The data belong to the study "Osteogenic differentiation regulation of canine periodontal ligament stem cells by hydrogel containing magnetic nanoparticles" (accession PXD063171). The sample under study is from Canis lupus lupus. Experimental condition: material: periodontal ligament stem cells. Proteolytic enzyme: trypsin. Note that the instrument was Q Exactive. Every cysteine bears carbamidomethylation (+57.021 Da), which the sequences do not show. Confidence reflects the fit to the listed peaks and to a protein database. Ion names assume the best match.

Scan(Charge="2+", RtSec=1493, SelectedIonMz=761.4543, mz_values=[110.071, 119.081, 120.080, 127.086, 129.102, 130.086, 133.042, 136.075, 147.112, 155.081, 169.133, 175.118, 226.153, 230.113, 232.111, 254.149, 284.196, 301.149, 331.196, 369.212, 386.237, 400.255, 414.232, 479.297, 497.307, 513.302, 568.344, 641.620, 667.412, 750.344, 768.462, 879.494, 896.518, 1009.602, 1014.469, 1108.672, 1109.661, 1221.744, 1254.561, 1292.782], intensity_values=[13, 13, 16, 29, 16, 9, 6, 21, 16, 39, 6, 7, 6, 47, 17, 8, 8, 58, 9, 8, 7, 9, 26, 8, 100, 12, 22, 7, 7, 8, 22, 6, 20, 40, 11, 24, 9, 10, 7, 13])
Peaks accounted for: 147.112 [y1 +K], 400.255 [y4 +PGV], 497.307 [y5 +P], 568.344 [y6 +A], 667.412 [y7 +V], 768.462 [y8 +T], 896.518 [y9 +Q], 1009.602 [y10 +L], 1108.672 [y11 +V], 1221.744 [y12 +L], 1292.782 [y13 +A], 230.113 [b2 +TQ], 301.149 [b3 +A], 414.232 [b4 +L], 513.302 [b5 +V], 129.102 [y1-H2O], 130.086 [y1-NH3], 879.494 [y9-NH3], 386.237 [a4], 127.086 [internal PG-CO], 155.081 [internal PG], 254.149 [internal PGV], 284.196 [internal ALV], 369.212 [internal TVAP]
Best candidate: TQALVLQTVAPPGVK (confident, 99%)
PTMs: none; Molecular formula: C69H120N18O20; Monoisotopic mass: 1520.8926 Da; Precursor error: +0.9 ppm; Share of listed intensity explained: 77%; Bonds covered: 11 of 14; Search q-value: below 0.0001; Observed mass: 1520.894 Da; Order taken from the database: T1-Q2, P12-V14